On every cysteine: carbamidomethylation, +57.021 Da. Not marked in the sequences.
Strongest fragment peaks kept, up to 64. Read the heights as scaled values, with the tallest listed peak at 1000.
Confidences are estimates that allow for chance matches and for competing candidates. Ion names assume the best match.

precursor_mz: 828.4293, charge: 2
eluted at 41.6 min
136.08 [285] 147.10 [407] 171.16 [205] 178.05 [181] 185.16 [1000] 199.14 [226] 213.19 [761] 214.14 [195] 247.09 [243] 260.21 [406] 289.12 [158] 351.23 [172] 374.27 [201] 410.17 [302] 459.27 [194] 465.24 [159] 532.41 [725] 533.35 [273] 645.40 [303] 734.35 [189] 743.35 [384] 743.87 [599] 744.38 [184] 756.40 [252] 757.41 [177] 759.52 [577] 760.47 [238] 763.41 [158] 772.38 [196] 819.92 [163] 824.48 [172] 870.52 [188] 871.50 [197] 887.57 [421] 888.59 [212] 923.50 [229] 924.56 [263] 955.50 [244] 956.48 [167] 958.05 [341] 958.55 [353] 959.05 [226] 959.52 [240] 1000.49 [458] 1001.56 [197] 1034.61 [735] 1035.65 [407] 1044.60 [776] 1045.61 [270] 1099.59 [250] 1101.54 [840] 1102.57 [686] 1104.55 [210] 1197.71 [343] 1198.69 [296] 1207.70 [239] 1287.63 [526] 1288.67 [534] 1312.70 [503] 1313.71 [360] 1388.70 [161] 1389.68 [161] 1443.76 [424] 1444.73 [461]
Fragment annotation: 136.08: imm Y, 147.10: y1+, 185.16: a2+, 213.19: b2+, 260.21: y2+, 374.27: y3+, 459.27: b4+, 532.41: y5+, 533.35: y5+ M+1, 645.40: y6+, 759.52: y7+, 760.47: y7+ M+1, 772.38: y13++, 870.52: y8-NH3+, 887.57: y8+, 888.59: y8+ M+1, 1034.61: y9+, 1035.65: y9+ M+1, 1197.71: y10+, 1198.69: y10+ M+1, 1312.70: y11+, 1313.71: y11+ M+1, 1443.76: y12+, 1444.73: y12+ M+1
Candidates, best first: {"LVMDYFQNIGTNLK": "almost certain"}
Modifications: none
Formula: C75H118N18O22S
Calculated mass: 1654.8389 Da
Precursor mass error: +3.1 ppm
Intensity explained: 46%
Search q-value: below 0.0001
Source protein: Uncharacterized protein (Nmar_0849, A9A1B0)
Position in protein: 58-71
Species: Nitrosopumilus maritimus
Neutral mass: 1654.844 Da
Order taken from the database: G10-T11

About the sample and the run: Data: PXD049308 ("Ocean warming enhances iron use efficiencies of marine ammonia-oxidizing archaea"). The sample comes from Nitrosopumilus maritimus SCM1. The study asks how growth temperature and iron availability interact to shape iron requirements and iron use efficiency in the marine ammonia-oxidizing archaeon Nitrosopumilus maritimus SCM1. Cultures were grown at 23, 27 and 32 °C under low-iron (250 nM) and high-iron (1.25 µM) conditions, and whole-cell proteomes were compared. Sample conditions: strain: SCM1; material: whole cells; medium: trace metal clean medium with 1 mM ammonia. The proteins were cleaved with trypsin. Data were collected on Orbitrap Fusion. Fragment tolerance: 0.5 m/z.